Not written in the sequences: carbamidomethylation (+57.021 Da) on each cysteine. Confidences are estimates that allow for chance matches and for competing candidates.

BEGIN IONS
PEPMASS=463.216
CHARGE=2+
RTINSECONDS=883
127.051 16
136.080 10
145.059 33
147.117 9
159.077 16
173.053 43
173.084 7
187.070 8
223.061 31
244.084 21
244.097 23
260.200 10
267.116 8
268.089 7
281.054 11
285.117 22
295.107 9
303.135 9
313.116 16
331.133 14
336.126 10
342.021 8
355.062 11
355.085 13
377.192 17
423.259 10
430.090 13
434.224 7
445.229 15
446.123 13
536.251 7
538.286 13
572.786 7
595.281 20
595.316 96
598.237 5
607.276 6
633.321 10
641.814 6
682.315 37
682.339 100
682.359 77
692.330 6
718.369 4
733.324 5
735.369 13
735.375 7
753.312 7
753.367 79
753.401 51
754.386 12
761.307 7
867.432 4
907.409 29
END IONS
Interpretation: GDASGDYLK
Conf.: confident
Could also be: none found
Modified residues: none | Chemical formula: C39H60N10O16 | Theoretical neutral mass: 924.4189 Da | Explained intensity: 49% | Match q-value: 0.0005 | From protein: Annexin (T265_08894, A0A074ZC71) | Taxon: Opisthorchis viverrini | Neutral mass: 924.417 Da | Residues whose order the peaks leave open: G1-D2
Matched peaks: 147.117 = y1, 260.200 = y2, 423.259 = y3, 538.286 = y4, 595.316 = y5, 682.339 = y6, 753.367 = y7, 377.192 = y7 2+, 173.053 = b2, 244.097 = b3, 331.133 = b4, 735.369 = y7-H2O, 313.116 = b4-H2O, 761.307 = b8-H2O, 145.059 = a2, 303.135 = a4, 159.077 = internal AS, 187.070 = internal DA

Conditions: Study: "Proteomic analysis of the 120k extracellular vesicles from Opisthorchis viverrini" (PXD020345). organism=Opisthorchis viverrini. The digestion used trypsin. Instrument: TripleTOF 6600.